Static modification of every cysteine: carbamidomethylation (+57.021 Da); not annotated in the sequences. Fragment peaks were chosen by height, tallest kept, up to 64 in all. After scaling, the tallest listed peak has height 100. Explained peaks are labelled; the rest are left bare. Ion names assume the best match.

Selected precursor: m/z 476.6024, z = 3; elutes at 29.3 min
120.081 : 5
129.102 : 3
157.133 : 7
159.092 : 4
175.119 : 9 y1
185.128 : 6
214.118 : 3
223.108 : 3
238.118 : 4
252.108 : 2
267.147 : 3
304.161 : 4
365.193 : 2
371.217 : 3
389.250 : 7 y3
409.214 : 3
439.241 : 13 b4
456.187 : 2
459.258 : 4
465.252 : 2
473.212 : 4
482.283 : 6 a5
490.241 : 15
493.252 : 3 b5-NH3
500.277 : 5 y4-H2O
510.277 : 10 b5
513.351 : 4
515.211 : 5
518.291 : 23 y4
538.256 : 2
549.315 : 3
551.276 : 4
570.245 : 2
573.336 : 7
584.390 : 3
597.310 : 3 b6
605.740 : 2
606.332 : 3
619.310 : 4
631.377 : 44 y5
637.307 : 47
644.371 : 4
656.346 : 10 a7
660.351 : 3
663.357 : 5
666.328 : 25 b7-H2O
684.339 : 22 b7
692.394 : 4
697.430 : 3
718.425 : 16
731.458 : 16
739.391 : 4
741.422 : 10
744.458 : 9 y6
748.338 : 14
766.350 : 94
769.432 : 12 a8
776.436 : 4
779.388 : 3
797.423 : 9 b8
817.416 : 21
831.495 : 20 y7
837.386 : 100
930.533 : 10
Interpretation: RAPNASSILETLR
Match confidence: very high, 99%
PTMs: none
Formula: C60H106N20O20
Theoretical neutral mass: 1426.7892 Da
Error: -2.7 ppm
Intensity explained: 33%
Bonds covered: 8 of 12
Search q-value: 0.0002
From protein: quinolinate synthase (PPAR00522_LOCUS19272, A0A7S0VII0)

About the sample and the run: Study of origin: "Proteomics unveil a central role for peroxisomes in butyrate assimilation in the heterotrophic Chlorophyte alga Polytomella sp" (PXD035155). The sample derives from Polytomella sp. SAG 198.80. Recorded for this sample: strain: SAG 198.80; material: cells; medium: HBP medium with butyrate (1 gC/L); time: exponential growth phase. The proteins were cleaved with trypsin. MS used: Q Exactive HF.